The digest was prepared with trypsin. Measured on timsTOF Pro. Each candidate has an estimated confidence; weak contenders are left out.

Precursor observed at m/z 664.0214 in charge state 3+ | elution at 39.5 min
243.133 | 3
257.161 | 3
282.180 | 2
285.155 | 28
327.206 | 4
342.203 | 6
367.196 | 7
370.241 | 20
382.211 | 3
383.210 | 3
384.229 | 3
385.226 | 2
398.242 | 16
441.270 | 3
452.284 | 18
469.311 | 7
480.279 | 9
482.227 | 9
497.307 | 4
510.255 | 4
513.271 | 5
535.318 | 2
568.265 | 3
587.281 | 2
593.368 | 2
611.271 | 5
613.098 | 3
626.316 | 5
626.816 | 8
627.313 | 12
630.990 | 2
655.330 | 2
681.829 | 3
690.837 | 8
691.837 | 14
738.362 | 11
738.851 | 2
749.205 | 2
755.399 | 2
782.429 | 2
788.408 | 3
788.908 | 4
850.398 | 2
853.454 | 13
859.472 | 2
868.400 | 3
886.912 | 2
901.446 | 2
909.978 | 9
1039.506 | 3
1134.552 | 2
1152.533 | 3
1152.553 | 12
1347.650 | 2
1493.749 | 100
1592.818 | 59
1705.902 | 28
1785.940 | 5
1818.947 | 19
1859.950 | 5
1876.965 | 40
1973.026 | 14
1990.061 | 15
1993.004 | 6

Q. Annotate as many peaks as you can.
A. 243.133 int. LE | 257.161 a3 | 285.155 b3 | 327.206 int. NLV | 342.203 int. VLE | 398.242 b4 | 441.270 int. VLEV | 469.311 a5 | 480.279 b5-17 | 482.227 y4 | 497.307 b5 | 568.265 y10-17^2+ | 593.368 b6-17 | 611.271 y5 | 626.316 y11^2+ | 681.829 y12-18^2+ | 690.837 y12^2+ | 788.408 y14-17^2+ | 788.908 y14-17^2+ isotope | 850.398 y7-18 | 853.454 y15^2+ | 868.400 y7 | 1134.552 y10-18 | 1152.553 y10 | 1493.749 y13 | 1592.818 y14 | 1705.902 y15 | 1859.950 y17-17 | 1876.965 y17 | 1990.061 parent

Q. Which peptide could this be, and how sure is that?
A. LGNLVLEVNGLEKEYGDK (very strong)

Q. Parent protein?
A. Energy-dependent translational throttle protein EttA (ettA, A0A0H3CA59), residues 319 to 336.

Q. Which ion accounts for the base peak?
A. At m/z 1493.749 the ion is y13, which denotes the last 13 residues (LEVNGLEKEYGDK), charge 1+.

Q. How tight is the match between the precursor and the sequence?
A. Calc. m/z 664.0212, error +0.3 ppm.

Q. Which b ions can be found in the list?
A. b3, b4 and b5.